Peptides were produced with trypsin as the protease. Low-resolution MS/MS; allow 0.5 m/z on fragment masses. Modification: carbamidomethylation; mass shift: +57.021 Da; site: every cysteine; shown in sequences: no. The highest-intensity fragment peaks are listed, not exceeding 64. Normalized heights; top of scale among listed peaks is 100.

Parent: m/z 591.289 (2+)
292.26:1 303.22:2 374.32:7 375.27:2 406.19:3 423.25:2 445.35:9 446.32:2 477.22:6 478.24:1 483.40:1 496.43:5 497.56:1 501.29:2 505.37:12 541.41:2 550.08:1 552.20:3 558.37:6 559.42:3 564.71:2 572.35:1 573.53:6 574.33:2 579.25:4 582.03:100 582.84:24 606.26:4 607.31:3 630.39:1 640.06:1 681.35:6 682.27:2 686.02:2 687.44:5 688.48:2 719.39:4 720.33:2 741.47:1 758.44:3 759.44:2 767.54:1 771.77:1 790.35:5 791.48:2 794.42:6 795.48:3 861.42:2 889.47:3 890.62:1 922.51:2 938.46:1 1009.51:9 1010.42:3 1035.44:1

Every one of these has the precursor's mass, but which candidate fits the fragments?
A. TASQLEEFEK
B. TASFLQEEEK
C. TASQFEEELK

A, which is TASQLEEFEK.

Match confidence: near certain, 99%
Peak labels:
prec-H2O²⁺ 582.03
y8²⁺ 505.37
y8 1009.51
y5 681.35
y6 794.42
y8 M+1 1010.42
y3-NH3 406.19
b8-NH3 889.47
y4 552.20
y6 M+1 795.48
y3 423.25
b5 501.29
y5 M+1 682.27
b8-NH3 M+1 890.62